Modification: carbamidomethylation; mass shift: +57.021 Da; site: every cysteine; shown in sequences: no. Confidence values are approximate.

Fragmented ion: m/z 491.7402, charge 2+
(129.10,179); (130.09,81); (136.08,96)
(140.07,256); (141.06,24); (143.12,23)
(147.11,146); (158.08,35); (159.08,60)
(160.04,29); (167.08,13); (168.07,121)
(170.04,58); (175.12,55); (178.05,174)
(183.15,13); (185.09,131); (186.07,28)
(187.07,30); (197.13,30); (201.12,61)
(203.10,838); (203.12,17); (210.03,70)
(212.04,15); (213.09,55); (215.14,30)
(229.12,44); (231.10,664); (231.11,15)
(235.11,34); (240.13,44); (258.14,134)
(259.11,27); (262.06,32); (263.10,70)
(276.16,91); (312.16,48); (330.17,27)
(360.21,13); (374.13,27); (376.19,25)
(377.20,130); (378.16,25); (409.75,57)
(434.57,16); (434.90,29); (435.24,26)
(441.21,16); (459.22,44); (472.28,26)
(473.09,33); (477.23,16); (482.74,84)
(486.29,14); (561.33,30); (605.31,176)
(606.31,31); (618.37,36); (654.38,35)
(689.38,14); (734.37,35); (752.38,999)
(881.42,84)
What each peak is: {"147.11": "y1", "276.16": "y2", "377.20": "y3", "605.31": "y5", "752.38": "y6", "881.42": "y7", "231.10": "b2", "378.16": "b3", "129.10": "y1-18", "130.09": "y1-17", "258.14": "y2-18", "472.28": "y4-18", "734.37": "y6-18", "213.09": "b2-18", "203.10": "a2", "482.74": "precursor-18^2+", "197.13": "int. LT-18", "201.12": "int. DL-28", "215.14": "int. LT", "229.12": "int. DL", "235.11": "int. FD-28", "263.10": "int. FD", "312.16": "int. DLT-18", "330.17": "int. DLT", "376.19": "int. FDL", "477.23": "int. FDLT"}
ID: TEFDLTEK
Confidence in the match: very high, 99%
Modifications: none; Error: +0.4 ppm; Bonds covered: 6 of 7; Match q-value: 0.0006; Measured neutral mass: 981.466 Da; Order taken from the database: D4-L5

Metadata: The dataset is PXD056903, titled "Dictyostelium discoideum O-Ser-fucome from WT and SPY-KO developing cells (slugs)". The biological source of the sample is Dictyostelium discoideum. O-fucosylated proteins of Dictyostelium discoideum slugs were captured by immunoprecipitation with anti-O-Ser-fucose antibodies. Wild-type AX3 was compared with a spy knockout lacking the O-fucosyltransferase, using three biological replicates with three technical replicates each. Conditions of this sample: strain: AX3; genotype: wild type; treatment: immunoprecipitation with anti-O-Ser-fucose antibody; extract: anti-FOS immunoprecipitate. The protein sample was treated with trypsin for digestion. MS instrument: Q Exactive Plus | fragmentation: HCD.